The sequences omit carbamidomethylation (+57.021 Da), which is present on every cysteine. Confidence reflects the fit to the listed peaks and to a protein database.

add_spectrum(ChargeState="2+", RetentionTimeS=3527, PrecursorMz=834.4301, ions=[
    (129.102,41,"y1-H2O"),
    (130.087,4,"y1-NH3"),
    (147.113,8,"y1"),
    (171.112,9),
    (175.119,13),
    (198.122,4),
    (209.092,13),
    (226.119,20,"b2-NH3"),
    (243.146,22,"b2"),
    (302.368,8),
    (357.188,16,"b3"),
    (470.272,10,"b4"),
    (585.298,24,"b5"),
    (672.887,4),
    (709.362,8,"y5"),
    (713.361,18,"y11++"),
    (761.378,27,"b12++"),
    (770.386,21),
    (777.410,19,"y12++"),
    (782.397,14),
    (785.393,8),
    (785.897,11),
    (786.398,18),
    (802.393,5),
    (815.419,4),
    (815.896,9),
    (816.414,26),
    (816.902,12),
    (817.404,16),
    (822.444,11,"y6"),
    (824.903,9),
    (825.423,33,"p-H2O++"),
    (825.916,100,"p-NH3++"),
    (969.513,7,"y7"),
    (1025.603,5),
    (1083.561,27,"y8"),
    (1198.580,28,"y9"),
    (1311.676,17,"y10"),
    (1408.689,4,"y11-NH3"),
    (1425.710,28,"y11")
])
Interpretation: NKNIDNFLNRYEK
P(correct): 0.99
Theoretical neutral mass: 1666.8427 Da | Mass error: +1.8 ppm | Matched intensity: 69% | Protein: Rho-associated protein kinase 2 (ROCK2, O75116) | Protein positions: 65-77 | Organism: Homo sapiens | Precursor neutral mass: 1666.846 Da

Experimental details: Sample species: Homo sapiens. Sample conditions: material: cultured breast cancer cells. Digestion: trypsin. Precursors were fragmented using HCD.